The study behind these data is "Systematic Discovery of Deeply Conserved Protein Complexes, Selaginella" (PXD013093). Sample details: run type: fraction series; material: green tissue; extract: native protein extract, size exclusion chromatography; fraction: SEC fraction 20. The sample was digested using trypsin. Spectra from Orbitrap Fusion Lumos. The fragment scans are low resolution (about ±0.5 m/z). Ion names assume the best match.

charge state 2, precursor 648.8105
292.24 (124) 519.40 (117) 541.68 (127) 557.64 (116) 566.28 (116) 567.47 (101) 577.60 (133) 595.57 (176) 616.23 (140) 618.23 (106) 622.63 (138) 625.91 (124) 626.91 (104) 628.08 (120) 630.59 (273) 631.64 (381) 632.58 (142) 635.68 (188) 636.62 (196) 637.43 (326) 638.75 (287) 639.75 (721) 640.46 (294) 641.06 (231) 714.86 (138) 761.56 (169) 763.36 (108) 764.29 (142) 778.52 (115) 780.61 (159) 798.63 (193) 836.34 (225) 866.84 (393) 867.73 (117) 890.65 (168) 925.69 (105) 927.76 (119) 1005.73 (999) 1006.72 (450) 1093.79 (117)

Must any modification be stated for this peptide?
Negative.

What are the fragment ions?
b2 = 292.24, y5 or b4-NH3 = 519.40, parent-H2O²⁺ = 639.75, y7 = 761.56, b6 = 778.52, y8 = 890.65, y9 = 1005.73, y9 13C = 1006.72, b9 = 1093.79

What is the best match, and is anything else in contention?
YQDEIEAMIGK (prob. 99%)

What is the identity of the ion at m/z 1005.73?
The identity of the m/z 1005.73 peak is y9: the last 9 residues (DEIEAMIGK), charge 1+.